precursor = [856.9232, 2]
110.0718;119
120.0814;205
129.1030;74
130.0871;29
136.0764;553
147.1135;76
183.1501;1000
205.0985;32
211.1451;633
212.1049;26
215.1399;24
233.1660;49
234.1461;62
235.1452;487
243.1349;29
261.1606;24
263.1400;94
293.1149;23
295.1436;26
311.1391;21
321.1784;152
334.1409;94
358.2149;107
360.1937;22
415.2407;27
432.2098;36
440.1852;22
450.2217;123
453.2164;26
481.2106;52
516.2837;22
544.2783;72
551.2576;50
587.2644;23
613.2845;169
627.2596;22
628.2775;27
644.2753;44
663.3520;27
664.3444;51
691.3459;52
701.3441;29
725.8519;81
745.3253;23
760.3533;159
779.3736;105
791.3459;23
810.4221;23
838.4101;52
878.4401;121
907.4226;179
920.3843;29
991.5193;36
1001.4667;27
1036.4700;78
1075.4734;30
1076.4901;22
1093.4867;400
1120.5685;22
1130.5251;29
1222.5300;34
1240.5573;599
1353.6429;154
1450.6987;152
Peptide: YVPLFGEFFYESSK
How sure: 0.90
PTMs: none
Chemical formula: C85H113N15O23
Monoisotopic mass: 1711.8134 Da
Intensity explained: 85%
Cleavages seen: 12 of 13
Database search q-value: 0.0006
Explained peaks: 120.0814 -> imm(F) | 129.1030 -> y1-H2O | 130.0871 -> y1-NH3 | 136.0764 -> imm(Y) | 147.1135 -> y1 | 183.1501 -> internal-PL-CO | 205.0985 -> internal-FG | 211.1451 -> internal-PL | 233.1660 -> internal-LF-CO | 234.1461 -> y2 | 235.1452 -> a2 | 261.1606 -> internal-LF | 263.1400 -> b2 | 293.1149 -> internal-YE | 295.1436 -> internal-FF | 311.1391 -> internal-FY | 321.1784 -> y3 | 334.1409 -> internal-FGE | 358.2149 -> internal-PLF | 360.1937 -> b3 | 432.2098 -> y4-H2O | 440.1852 -> internal-FYE | 450.2217 -> y4 | 481.2106 -> internal-FGEF | 544.2783 -> internal-PLFGE | 613.2845 -> y5 | 691.3459 -> internal-PLFGEF | 725.8519 -> y12++ | 760.3533 -> y6 | 907.4226 -> y7 | 1036.4700 -> y8 | 1075.4734 -> y9-H2O | 1093.4867 -> y9 | 1240.5573 -> y10 | 1353.6429 -> y11 | 1450.6987 -> y12

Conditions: Digestion protease: trypsin. Frag. method: HCD.